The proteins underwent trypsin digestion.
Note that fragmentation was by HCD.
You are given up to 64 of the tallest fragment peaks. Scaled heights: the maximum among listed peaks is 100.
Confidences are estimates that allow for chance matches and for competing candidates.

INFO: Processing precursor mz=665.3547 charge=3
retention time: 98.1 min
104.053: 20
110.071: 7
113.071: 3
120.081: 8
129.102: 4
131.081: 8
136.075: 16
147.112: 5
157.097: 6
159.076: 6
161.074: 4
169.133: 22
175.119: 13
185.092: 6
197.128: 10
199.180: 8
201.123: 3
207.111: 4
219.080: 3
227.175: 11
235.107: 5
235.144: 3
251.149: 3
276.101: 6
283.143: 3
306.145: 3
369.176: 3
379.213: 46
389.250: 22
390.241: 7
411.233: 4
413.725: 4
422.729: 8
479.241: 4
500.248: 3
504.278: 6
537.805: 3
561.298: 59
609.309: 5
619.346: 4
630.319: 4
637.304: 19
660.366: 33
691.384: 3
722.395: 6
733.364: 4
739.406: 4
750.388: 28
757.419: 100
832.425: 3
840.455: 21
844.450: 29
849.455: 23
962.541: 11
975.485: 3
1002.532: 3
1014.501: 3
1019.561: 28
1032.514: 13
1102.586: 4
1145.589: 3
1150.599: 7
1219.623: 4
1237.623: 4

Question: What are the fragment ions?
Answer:
104.053	immonium M
110.071	immonium H
129.102	internal VG-CO
131.081	a2
157.097	internal VG
159.076	b2
169.133	internal PV-CO
175.119	y1
185.092	internal SP
197.128	internal PV
219.080	internal MS
251.149	internal LH
276.101	internal GMS
369.176	internal PVGD
379.213	y7²⁺
389.250	y3
413.725	y8-H2O²⁺
422.729	y8²⁺
479.241	y9-H2O²⁺
500.248	b5
504.278	y4
561.298	y5
609.309	a6
637.304	b6
660.366	y6
722.395	a7
733.364	b7-NH3
739.406	y7-H2O
750.388	b7
757.419	y7
832.425	b8-NH3
844.450	y8
849.455	b8
962.541	b9
975.485	y9
1002.532	b10-NH3
1014.501	y10-H2O
1019.561	b10
1032.514	y10
1145.589	y11
1150.599	b11
1219.623	b12-H2O
1237.623	b12

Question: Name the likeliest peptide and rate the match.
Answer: SANNLHIVLGMSPVGDTLR [0.99]

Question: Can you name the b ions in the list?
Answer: b2, b5, b6, b7, b8, b9, b10, b11 and b12.